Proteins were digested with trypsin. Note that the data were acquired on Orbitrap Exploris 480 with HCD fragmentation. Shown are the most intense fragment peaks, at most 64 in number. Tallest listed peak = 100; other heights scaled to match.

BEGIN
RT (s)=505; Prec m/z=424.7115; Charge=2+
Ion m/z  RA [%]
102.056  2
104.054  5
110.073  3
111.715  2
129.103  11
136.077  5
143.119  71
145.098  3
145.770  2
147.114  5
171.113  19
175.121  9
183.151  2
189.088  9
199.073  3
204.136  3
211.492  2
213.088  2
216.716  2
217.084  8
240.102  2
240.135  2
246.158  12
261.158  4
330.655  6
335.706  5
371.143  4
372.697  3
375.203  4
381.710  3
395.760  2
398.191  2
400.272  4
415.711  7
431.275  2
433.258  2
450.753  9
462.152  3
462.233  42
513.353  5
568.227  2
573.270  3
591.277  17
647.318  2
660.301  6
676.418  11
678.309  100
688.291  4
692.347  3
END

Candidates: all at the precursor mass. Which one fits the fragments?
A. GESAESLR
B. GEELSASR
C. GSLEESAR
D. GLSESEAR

D

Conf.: very strong, 99%
Peak identities: {"y1+": 175.121, "y2+": 246.158, "y3+": 375.203, "y4+": 462.233, "y5+": 591.277, "y6+": 678.309, "b2+": 171.113, "y5-H2O+": 573.270, "y6-H2O+": 660.301, "y6-H2O++": 330.655, "b3-H2O+": 240.135, "a2+": 143.119, "p-H2O++": 415.711, "int SE-CO": 189.088, "int SE-H2O": 199.073, "int SE": 217.084, "Imm-E": 102.056}